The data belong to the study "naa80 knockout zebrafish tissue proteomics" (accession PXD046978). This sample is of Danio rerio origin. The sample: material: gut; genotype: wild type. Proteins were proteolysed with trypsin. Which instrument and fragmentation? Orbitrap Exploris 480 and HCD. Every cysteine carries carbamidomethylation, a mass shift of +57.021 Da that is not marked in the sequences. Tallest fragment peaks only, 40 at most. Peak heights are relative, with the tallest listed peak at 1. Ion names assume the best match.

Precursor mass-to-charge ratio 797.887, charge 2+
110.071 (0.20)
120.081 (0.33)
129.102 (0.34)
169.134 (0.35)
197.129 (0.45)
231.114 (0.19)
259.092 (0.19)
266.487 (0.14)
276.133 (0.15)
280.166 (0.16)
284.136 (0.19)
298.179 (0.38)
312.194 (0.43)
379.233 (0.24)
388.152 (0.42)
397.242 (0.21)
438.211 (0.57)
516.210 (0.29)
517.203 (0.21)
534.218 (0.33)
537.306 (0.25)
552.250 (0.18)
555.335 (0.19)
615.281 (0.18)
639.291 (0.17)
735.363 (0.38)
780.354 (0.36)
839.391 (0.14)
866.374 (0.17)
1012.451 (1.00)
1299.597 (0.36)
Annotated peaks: 1012.451 (y9); 438.211 (y4); 197.129 (b2); 298.179 (int PVT); 1299.597 (y11); 169.134 (a2); 120.081 (immonium F); 379.233 (b4-H2O); 397.242 (b4); 110.071 (immonium H); 284.136 (y2); 552.250 (y5); 639.291 (y6); 280.166 (int PVT-H2O)
Peptide: VPVTWPEFSNPGHQ
Conf.: 99%
Alternative assignments: -
Modified residues: none
Calculated mass: 1593.7576 Da
Share of listed intensity explained: 52%
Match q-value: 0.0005
Order taken from the database: V1-P2, P6-F8, P11-G12, H13-Q14